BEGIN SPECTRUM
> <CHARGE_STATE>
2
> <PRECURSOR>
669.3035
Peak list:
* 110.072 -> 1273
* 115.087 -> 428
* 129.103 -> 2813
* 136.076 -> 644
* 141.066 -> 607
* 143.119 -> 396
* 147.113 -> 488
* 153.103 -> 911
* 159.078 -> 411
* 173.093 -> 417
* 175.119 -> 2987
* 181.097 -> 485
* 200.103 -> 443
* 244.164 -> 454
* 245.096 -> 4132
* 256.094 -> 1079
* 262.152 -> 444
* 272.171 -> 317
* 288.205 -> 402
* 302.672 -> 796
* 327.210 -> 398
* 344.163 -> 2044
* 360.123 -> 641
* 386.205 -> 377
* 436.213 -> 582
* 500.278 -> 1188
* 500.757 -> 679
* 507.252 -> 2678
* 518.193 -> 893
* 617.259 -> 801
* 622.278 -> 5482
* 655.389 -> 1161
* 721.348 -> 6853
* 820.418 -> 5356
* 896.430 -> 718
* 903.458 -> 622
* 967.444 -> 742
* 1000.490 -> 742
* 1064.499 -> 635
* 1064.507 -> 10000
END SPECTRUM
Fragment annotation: 141.07 b2-H2O; 159.08 b2; 175.12 y1; 245.10 int. PM(+15.99); 256.09 b3-H2O; 262.15 y2; 344.16 int. PM(+15.99)V; 360.12 int. DPM(+15.99); 436.21 y4; 507.25 y5; 518.19 b5; 617.26 b6; 622.28 y6; 721.35 y7; 820.42 y8; 903.46 y9-CH4SO; 967.44 y9; 1064.51 y10
Rank 1: ASDPM(+15.99)VVDASSSR
P(correct): 99%
Modified residues: oxidation on M5
Formula: C52H88N16O23S
Mass error: -0.3 ppm
Intensity explained: 74%
Cleavages seen: 10 of 12
Observed mass: 1336.592 Da

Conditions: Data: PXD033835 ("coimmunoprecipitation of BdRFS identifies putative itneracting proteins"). Species: Brachypodium distachyon. Sample details: material: leaf; health: healthy; extract: co-immunoprecipitation eluate, in-gel trypsin digest. The proteins underwent trypsin digestion. Data acquired on Q Exactive HF. Processing: isotope clusters collapsed and converted to charge 1; other peaks left as measured.